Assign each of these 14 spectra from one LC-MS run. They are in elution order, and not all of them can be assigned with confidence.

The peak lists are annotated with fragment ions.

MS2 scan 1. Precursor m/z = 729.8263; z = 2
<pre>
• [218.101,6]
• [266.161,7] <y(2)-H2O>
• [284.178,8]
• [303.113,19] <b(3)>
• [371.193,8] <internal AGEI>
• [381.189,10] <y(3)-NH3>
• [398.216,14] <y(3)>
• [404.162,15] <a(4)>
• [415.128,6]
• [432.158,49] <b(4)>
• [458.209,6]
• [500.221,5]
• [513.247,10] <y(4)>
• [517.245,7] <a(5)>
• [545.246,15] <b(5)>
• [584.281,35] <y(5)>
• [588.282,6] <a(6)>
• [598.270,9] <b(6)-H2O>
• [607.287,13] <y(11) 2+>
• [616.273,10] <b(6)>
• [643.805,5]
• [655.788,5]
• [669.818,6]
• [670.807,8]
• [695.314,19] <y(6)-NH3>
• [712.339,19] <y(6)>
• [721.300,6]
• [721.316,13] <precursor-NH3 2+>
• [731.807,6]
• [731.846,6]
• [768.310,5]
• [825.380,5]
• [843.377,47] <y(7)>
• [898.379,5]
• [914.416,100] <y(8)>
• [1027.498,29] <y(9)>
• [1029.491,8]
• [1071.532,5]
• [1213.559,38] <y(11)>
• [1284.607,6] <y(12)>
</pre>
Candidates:
1. C(+71.04)AGEIAMQAN(+0.98)NHK: confident, 98%
Formula: C58H95N19O21S2
Calculated monoisotopic mass: 1457.6391 Da
Matched intensity: 83%
Neutral mass: 1457.638 Da

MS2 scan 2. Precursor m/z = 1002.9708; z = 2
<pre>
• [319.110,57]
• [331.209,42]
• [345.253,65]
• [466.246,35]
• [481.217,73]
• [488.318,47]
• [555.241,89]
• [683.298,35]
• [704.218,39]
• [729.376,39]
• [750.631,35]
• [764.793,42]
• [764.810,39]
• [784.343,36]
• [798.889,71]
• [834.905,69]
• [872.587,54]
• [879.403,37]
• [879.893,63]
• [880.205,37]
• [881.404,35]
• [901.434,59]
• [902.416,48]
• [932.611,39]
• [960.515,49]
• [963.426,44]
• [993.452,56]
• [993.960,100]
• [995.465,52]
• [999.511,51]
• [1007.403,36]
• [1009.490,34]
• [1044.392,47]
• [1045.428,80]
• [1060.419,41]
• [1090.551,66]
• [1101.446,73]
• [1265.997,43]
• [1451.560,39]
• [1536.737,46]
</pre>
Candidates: none found
Neutral mass: 2003.927 Da

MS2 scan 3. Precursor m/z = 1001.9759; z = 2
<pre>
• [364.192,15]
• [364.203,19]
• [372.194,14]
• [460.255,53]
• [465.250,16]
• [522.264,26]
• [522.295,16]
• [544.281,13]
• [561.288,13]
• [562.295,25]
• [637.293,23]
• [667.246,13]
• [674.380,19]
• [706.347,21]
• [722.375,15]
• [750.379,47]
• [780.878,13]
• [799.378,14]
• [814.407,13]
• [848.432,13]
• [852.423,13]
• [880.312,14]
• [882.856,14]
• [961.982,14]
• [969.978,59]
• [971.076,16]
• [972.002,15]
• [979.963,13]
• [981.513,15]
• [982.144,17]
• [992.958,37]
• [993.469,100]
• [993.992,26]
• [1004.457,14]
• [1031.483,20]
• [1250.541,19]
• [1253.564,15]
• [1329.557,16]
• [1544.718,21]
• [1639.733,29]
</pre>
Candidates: none found
Neutral mass: 2001.937 Da

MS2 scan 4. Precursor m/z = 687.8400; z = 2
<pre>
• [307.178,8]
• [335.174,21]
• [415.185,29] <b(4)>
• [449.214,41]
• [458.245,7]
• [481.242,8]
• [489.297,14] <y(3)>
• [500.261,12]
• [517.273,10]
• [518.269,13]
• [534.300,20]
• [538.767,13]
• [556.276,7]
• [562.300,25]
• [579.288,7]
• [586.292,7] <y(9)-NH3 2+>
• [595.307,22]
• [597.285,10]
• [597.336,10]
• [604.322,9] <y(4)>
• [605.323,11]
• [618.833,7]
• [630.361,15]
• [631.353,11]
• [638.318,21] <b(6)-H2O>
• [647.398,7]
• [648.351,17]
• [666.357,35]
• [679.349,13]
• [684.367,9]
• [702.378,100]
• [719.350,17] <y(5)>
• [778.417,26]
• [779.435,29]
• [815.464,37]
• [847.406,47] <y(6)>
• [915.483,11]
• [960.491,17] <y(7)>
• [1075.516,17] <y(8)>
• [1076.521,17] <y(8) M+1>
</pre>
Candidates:
1. ADIDIQDDKWR: confident, 99%
Formula: C59H91N17O21
Calculated monoisotopic mass: 1373.6575 Da
Matched intensity: 26%
Neutral mass: 1373.665 Da

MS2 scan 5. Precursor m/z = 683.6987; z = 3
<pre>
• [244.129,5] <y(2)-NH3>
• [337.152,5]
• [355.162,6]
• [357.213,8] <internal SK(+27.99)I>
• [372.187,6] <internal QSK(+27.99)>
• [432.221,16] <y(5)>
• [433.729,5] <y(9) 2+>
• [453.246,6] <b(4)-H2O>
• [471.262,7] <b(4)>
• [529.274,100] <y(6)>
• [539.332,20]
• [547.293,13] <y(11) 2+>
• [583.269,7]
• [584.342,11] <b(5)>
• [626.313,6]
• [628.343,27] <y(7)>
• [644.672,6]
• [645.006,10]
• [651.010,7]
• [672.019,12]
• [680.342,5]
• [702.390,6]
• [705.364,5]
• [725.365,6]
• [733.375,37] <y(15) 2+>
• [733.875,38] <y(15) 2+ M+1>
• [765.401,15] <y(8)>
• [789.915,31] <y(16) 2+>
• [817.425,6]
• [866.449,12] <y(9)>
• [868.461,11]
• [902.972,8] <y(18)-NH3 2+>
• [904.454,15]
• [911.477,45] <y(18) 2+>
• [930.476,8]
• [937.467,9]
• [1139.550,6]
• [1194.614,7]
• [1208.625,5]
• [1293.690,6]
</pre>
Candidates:
1. VQSK(+27.99)IGSLDNITHVPGGGNK: possible, 45%
2. VQS(+27.99)KIGSLDNITHVPGGGNK: unlikely, 30%
3. (+27.99)-VQSKIGSLDNITHVPGGGNK: unlikely, 10%
Neutral mass: 2048.074 Da

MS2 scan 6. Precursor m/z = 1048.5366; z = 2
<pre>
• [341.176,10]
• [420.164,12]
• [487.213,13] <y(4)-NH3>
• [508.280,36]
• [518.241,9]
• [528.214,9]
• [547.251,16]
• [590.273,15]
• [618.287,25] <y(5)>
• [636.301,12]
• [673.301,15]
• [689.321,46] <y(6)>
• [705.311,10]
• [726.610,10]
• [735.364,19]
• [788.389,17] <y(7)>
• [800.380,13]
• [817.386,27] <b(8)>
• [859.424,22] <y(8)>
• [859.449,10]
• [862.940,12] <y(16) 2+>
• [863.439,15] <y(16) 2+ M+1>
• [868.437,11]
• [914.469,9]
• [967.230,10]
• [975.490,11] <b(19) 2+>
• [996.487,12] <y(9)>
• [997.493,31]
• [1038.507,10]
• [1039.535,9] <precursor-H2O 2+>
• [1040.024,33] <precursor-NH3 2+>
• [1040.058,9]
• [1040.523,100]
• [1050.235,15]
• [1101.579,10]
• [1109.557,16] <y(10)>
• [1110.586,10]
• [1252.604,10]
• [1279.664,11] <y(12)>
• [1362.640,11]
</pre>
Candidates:
1. IGNSC(+71.04)GTIGLIHAVANNQDK: probable, 90%
Formula: C87H146N28O30S
Calculated monoisotopic mass: 2095.0480 Da
Matched intensity: 38%
Neutral mass: 2095.059 Da

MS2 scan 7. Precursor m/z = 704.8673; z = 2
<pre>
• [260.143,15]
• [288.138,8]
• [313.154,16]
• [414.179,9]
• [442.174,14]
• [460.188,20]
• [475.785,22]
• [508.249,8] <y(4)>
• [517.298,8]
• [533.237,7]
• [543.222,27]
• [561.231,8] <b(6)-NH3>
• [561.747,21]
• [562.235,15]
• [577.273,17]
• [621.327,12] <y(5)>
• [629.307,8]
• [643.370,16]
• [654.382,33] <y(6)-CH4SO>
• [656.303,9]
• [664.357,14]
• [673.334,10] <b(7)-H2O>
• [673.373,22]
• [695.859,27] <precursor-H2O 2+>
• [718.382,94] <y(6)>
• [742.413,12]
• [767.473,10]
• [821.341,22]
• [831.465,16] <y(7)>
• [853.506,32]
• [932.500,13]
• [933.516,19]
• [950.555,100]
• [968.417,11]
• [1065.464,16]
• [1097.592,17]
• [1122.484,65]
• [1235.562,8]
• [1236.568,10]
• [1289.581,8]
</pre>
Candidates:
1. QGGSFTLPLDVM(+15.99)K: probable, 90%
Formula: C62H101N15O20S
Calculated monoisotopic mass: 1407.7068 Da
Matched intensity: 25%
Neutral mass: 1407.720 Da

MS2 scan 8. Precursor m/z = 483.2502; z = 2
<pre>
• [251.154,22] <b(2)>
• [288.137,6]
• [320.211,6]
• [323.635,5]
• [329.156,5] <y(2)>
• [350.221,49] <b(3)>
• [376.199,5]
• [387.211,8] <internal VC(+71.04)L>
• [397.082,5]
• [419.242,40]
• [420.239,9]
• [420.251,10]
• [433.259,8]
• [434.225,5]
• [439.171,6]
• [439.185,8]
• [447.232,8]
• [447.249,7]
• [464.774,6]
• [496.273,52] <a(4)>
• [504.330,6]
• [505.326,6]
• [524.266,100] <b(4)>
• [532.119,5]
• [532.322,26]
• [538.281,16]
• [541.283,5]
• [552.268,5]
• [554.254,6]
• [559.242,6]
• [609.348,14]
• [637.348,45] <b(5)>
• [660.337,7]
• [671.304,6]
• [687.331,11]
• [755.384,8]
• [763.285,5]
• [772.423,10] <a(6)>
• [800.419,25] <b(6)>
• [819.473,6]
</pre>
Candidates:
1. IHVC(+71.04)LYF: probable, 90%
Formula: C47H68N10O10S
Calculated monoisotopic mass: 964.4841 Da
Matched intensity: 54%
Neutral mass: 964.486 Da

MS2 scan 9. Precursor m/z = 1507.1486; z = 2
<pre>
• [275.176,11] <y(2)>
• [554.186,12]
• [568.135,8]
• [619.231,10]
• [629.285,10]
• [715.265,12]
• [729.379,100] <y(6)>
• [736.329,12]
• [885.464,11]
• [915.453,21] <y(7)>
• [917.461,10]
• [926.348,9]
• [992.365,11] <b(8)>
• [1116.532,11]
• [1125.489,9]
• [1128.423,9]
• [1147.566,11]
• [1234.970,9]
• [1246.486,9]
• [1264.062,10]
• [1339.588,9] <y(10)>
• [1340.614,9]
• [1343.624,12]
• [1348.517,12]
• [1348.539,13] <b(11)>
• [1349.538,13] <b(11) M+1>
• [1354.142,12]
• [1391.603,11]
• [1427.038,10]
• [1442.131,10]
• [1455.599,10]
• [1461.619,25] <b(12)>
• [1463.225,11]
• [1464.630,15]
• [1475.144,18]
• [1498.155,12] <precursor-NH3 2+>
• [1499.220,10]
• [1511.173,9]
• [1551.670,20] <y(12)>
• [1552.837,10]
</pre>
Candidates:
1. SQM(+15.99)YSTDYDQILPDC(+71.04)YSWPEEVQK isolated at M+1: probable, 90%
Formula: C132H190N30O47S2
Calculated monoisotopic mass: 3011.2841 Da
Matched intensity: 43%
Neutral mass: 3012.283 Da (M+1 peak)

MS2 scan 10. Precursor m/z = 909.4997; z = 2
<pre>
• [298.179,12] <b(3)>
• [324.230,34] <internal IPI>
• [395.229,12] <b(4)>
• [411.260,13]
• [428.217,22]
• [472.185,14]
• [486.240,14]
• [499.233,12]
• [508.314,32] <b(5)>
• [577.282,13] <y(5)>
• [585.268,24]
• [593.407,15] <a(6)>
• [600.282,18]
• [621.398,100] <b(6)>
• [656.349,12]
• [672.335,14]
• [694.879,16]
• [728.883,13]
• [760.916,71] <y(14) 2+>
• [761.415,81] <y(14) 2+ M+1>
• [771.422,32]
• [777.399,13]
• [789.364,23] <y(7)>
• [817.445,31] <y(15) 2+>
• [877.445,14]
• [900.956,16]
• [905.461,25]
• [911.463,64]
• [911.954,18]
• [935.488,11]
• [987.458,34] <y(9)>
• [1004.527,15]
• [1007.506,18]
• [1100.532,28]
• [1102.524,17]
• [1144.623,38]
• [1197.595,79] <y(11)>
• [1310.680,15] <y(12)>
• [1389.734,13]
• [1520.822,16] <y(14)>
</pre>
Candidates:
1. SPIPILPLPTPDAETEK: confident, 99%
Formula: C83H136N18O27
Calculated monoisotopic mass: 1816.9822 Da
Matched intensity: 53%
Neutral mass: 1816.985 Da

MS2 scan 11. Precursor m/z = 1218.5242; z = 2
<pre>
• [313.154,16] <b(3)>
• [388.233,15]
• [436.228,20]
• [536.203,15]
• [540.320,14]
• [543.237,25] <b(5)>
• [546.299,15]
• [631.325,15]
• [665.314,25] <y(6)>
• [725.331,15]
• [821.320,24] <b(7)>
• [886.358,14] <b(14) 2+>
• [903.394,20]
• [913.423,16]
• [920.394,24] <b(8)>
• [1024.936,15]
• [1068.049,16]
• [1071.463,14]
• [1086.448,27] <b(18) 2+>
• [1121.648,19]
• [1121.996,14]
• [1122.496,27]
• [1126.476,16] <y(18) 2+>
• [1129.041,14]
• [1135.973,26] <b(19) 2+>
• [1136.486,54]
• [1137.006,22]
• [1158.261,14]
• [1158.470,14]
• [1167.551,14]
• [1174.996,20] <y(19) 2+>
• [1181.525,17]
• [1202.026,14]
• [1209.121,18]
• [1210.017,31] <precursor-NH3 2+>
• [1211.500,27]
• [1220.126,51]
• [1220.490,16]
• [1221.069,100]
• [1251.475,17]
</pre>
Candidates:
1. SPQETYDVYC(+71.04)YVDHLDGDVF: likely, 80%
2. another sequence or form: unlikely, 20%
Neutral mass: 2435.034 Da

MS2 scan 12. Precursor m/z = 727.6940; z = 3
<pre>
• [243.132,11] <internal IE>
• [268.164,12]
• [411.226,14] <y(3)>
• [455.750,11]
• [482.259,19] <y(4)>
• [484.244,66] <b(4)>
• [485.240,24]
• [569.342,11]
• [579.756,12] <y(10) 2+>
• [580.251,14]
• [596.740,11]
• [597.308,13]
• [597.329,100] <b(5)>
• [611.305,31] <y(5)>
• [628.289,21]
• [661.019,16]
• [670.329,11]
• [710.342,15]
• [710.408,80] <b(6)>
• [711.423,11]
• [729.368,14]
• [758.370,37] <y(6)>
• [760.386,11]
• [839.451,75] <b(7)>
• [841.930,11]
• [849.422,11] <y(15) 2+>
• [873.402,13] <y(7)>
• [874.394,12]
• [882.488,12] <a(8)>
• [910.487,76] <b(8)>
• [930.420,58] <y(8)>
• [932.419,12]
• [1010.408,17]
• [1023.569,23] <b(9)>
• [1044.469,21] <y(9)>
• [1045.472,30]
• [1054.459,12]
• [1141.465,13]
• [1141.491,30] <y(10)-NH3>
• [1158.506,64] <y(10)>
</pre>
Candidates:
1. (+26.02)-VTEQLIEAINNGDFEAYTK: probable, 85%
2. another sequence or form: unlikely, 15%
Calculated monoisotopic mass: 2180.0637 Da
Matched intensity: 71%
Neutral mass: 2180.060 Da

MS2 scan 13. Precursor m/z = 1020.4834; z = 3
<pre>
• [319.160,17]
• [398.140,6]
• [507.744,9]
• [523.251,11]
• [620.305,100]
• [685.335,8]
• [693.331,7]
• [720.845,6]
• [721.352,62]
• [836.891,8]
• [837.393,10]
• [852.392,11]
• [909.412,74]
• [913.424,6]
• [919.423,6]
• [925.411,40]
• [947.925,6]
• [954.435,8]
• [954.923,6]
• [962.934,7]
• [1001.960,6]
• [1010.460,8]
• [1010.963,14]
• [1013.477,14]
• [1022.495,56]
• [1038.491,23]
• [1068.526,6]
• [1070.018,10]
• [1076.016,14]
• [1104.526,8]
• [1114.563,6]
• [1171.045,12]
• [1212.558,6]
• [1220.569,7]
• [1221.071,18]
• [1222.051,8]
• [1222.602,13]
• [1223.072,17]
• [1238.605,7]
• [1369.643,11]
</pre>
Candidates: unidentified
Neutral mass: 3058.428 Da

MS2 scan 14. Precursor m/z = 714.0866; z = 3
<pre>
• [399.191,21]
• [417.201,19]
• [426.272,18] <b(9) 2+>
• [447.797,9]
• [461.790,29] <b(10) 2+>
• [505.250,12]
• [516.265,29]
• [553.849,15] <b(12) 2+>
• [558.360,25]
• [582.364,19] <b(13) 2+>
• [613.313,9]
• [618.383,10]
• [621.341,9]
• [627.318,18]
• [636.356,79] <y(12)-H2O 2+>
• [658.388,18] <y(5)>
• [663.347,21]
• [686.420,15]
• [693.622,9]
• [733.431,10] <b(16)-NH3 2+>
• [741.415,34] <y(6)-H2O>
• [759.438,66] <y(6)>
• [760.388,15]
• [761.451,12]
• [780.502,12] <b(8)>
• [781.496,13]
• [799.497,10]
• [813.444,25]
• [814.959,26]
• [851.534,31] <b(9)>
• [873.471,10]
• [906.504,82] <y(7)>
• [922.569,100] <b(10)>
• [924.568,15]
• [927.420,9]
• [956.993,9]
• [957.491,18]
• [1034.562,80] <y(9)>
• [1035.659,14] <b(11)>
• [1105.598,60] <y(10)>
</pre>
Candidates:
1. KPTAIIGVAAIAGAFTEQILR: probable, 90%
Formula: C98H166N26O27
Calculated monoisotopic mass: 2139.2416 Da
Matched intensity: 64%
Neutral mass: 2139.238 Da

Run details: Sample source (organism): Homo sapiens. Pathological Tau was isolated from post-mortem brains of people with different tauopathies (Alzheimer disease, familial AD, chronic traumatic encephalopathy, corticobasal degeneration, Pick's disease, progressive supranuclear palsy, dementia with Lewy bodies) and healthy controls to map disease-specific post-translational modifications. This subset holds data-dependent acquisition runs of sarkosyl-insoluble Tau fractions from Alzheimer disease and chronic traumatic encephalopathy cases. Conditions of this sample: material: cerebral cortex; clinical group: chronic traumatic encephalopathy; extract: sarkosyl-insoluble fraction. Peptides were produced with trypsin as the protease. The spectra were recorded on timsTOF Pro.